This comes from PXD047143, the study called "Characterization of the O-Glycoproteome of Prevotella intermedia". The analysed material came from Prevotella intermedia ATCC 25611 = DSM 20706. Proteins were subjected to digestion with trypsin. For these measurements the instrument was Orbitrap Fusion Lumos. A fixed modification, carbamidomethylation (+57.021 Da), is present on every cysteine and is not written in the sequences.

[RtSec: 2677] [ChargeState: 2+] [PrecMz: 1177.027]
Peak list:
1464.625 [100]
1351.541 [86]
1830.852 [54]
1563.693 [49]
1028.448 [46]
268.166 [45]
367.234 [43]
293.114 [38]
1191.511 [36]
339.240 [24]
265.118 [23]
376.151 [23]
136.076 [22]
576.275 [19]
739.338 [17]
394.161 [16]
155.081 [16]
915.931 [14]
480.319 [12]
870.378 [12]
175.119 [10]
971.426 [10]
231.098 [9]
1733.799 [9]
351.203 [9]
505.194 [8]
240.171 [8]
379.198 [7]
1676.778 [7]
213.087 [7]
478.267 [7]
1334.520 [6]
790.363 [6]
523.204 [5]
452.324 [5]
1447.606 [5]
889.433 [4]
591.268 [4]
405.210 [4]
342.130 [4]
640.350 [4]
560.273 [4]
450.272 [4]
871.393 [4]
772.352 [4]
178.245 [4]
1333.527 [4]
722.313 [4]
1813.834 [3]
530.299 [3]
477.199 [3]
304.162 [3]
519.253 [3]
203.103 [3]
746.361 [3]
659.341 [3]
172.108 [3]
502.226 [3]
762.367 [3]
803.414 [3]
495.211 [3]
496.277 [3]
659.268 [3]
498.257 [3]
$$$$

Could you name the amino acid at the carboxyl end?
Arginine, symbol R.

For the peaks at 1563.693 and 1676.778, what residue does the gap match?
A gap of 113.085 fits leucine or isoleucine (L/I), residue mass 113.084.

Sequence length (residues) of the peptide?
It contains 20 residues.

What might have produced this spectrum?
YETEPGLVICYGTMYGNTER
Match confidence: high

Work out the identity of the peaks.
{"1464.625": "y12", "1351.541": "y11", "1830.852": "y16", "1563.693": "y13", "1028.448": "y9", "268.166": "internal PGL", "367.234": "internal PGLV", "293.114": "b2", "1191.511": "y10", "265.118": "a2", "376.151": "b3-H2O", "136.076": "Y immonium", "576.275": "y5", "739.338": "y6", "394.161": "b3", "155.081": "internal PG", "915.931": "y16²⁺", "480.319": "internal PGLVI", "870.378": "y7", "175.119": "y1", "971.426": "y8", "231.098": "internal ET", "1733.799": "y15", "505.194": "b4-H2O", "1676.778": "y14", "213.087": "internal ET-H2O", "1334.520": "y11-NH3", "790.363": "b7", "523.204": "b4", "1447.606": "y12-NH3", "889.433": "b8", "405.210": "y3", "640.350": "internal PGLVIC", "772.352": "b7-H2O", "1333.527": "y11-H2O", "722.313": "y6-NH3", "1813.834": "y16-NH3", "304.162": "y2", "519.253": "y4", "203.103": "internal ET-CO", "502.226": "y4-NH3", "762.367": "a7", "495.211": "a4", "659.268": "b6-H2O"}